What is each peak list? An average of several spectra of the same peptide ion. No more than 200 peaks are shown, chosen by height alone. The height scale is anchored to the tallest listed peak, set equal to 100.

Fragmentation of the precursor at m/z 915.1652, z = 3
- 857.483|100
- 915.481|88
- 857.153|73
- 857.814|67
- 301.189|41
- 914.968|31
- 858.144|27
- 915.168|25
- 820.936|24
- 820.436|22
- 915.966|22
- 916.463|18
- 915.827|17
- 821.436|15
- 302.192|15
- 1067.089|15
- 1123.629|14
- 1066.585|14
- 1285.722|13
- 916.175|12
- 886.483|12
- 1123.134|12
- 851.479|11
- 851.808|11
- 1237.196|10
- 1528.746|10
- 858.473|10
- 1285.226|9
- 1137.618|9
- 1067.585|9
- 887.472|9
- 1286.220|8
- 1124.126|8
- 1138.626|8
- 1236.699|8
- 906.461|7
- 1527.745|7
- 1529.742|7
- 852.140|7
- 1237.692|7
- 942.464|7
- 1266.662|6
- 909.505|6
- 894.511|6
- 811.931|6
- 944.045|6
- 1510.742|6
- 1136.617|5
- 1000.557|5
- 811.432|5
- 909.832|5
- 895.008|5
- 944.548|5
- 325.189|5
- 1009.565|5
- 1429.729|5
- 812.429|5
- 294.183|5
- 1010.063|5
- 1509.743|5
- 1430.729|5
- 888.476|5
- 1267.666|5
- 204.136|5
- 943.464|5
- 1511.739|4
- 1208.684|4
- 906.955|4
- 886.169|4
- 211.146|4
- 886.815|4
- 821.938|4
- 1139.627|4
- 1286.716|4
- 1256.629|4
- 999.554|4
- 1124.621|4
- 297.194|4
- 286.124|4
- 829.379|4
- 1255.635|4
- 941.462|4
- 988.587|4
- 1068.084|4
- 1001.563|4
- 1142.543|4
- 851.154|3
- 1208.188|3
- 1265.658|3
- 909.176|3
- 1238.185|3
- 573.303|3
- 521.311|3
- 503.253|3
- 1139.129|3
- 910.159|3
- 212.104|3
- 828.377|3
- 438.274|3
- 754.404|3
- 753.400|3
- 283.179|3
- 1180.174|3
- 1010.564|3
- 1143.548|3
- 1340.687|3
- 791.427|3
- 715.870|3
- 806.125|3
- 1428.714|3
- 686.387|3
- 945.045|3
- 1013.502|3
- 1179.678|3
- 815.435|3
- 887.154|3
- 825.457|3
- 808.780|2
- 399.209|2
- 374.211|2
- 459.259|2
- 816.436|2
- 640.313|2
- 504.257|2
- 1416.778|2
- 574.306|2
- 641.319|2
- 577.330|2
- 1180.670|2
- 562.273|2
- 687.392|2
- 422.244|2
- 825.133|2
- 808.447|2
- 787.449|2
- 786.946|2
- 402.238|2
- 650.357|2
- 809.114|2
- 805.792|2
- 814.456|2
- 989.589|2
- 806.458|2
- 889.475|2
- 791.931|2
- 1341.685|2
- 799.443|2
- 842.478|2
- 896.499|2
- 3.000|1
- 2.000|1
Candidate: SSPGGLLNMVSKRPTTEPLKEVQFK
Est. probability: 99%
Modified residues: none
Elemental formula: C121H203N33O37S
From protein: Ferrichrome outer membrane transporter/phage receptor (fhuA, P06971)
Location: 176-200
Organism: Escherichia coli
Stretches of unproven order: S11-K12, P14-E17, P18-K20, F24-K25
Marked peaks:
y2 294.183
y3 422.244
y4 521.311
y5 650.357
y8 988.587
y12 1416.778
y13++ 786.946
y15++ 894.511
y16++ 944.045
y17++ 1009.565
y18++ 1066.585
y19++ 1123.134
y20++ 1179.678
y21++ 1208.188
y22++ 1236.699
y23++ 1285.226
y23+++ 857.153
y24+++ 886.169
y14-NH3++ 842.478
y17-H2O++ 1000.557
b15-H2O++ 754.404
precursor-H2O+++ 909.176
precursor+++ 915.168
internal PGG 212.104
internal PGGL 325.189
internal PGGLL 438.274
y13++ M+1 787.449
y23+++ M+1 857.483
y23+++ M+2 857.814
y23+++ M+3 858.144
y15++ M+1 895.008
precursor-H2O+++ M+1 909.505
precursor-H2O+++ M+2 909.832
precursor-H2O+++ M+3 910.159
y16++ M+1 944.548
y16++ M+2 945.045
y8 M+1 989.589
y17++ M+1 1010.063
y17++ M+2 1010.564
y18++ M+1 1067.089
y18++ M+2 1067.585
y18++ M+3 1068.084
y19++ M+1 1123.629
y19++ M+2 1124.126
y19++ M+3 1124.621
y20++ M+1 1180.174
y20++ M+2 1180.670
y21++ M+1 1208.684
y22++ M+1 1237.196
y22++ M+2 1237.692
y22++ M+3 1238.185
y23++ M+1 1285.722
y23++ M+2 1286.220
y23++ M+3 1286.716

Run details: Taxonomy: Escherichia coli. Fragmentation type: HCD.